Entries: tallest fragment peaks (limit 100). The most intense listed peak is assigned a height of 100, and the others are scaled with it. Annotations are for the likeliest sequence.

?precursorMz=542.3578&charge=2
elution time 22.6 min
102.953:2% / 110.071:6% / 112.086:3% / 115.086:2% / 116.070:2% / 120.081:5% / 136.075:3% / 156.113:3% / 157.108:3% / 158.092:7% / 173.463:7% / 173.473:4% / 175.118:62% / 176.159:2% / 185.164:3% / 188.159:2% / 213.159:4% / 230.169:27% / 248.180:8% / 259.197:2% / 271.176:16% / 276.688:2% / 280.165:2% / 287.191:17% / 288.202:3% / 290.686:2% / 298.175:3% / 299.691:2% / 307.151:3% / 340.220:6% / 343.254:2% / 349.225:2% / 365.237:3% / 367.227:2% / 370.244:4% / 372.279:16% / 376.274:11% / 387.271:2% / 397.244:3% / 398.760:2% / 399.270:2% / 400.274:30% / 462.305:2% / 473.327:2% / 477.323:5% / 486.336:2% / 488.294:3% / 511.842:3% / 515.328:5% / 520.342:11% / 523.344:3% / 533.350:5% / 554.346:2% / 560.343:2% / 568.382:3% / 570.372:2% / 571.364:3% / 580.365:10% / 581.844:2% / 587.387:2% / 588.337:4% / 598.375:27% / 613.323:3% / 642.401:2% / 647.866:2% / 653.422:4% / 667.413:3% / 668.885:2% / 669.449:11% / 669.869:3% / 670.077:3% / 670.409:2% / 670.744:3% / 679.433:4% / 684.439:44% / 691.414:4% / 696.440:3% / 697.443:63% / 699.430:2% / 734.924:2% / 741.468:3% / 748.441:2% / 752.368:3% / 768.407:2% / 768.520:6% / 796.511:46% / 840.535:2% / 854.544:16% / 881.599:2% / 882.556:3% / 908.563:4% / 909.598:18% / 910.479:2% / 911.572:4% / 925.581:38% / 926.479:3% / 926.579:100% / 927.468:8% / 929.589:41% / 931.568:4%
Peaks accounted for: y1 at 175.12; y2 at 288.20; y3 at 387.27; y4 at 486.34; y5 at 587.39; y6 at 684.44; y7 2+ at 399.27; b1 at 287.19; b2 at 400.27; b4 at 598.38; b5 at 697.44; b6 at 796.51; b7 at 909.60; y1-H2O at 157.11; y1-NH3 at 158.09; y2-NH3 at 271.18; y3-NH3 at 370.24; y6-NH3 at 667.41; b4-H2O at 580.37; b5-H2O at 679.43; a1 at 259.20; a2 at 372.28; a5 at 669.45; a6 at 768.52; a7 at 881.60; parent-H2O 2+ at 533.35; int. VL-CO at 185.16; int. VL at 213.16; int. PTV-H2O at 280.17; int. PTV at 298.18; int. PTVV at 397.24; immonium R-NH3 at 112.09; tag ion at 230.17
Top hit: (+229.16)-GLPTVVLR
Reliability: high, 99%
Modifications: a TMT 6/10/11-plex tag on the N-terminus; Calculated monoisotopic mass: 1082.7015 Da; Precursor mass error: -0.4 ppm; Backbone bonds with an ion: 7 of 7; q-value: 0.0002; Order not shown by the fragments: none
Likely interfering peptide: (+229.16)-LIDAVVAR (2+, m/z 543.34): y5 at 515.33; b3 at 571.36; b4 at 642.40; b5 at 741.47; b6 at 840.54; b7 at 911.57

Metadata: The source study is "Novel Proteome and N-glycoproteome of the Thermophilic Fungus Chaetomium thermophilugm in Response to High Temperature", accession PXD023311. The sample originates from Thermochaetoides thermophila. Proteolysis: trypsin. Fragmentation by HCD; spectra measured on Q Exactive Plus.